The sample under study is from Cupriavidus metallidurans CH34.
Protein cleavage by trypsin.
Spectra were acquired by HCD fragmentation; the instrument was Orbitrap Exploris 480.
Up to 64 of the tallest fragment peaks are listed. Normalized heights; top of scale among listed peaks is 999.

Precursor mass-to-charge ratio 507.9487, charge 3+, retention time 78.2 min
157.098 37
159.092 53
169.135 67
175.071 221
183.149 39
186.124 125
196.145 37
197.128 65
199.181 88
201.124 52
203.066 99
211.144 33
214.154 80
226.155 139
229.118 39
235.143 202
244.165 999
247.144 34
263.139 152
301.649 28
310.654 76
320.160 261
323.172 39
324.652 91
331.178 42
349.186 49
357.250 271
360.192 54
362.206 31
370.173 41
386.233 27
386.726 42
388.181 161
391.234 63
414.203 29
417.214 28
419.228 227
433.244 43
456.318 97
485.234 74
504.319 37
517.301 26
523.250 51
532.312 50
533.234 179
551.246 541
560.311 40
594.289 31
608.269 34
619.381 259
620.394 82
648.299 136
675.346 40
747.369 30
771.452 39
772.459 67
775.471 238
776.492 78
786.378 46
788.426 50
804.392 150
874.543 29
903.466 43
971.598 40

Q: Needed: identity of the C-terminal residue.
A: Lysine (K).

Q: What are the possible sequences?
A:
1) DSGKYPVGVYVLPK (almost certain, 99%)

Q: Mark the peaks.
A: int VG (157.10); int PV-CO (169.14); a(2) (175.07); int LP-CO (183.15); int GK (186.12); int PV (197.13); b(2) (203.07); int LP (211.14); y(2)-H2O (226.16); int VY-CO (235.14); y(2) (244.17); int VY (263.14); int GVY (320.16); b(6)^2 (324.65); int GKY (349.19); y(3) (357.25); int YPV (360.19); int VYV (362.21); b(4)-H2O (370.17); b(4) (388.18); int YPVG (417.21); int VGVY (419.23); y(4) (456.32); a(5) (523.25); b(5)-H2O (533.23); b(5) (551.25); y(5) (619.38); b(6) (648.30); b(7) (747.37); y(7) (775.47); b(8)-H2O (786.38); b(8) (804.39); y(8) (874.54); b(9) (903.47); y(9) (971.60)

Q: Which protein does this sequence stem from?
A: Adenosylhomocysteinase (ahcY, Q1LS20), residues 415 to 428.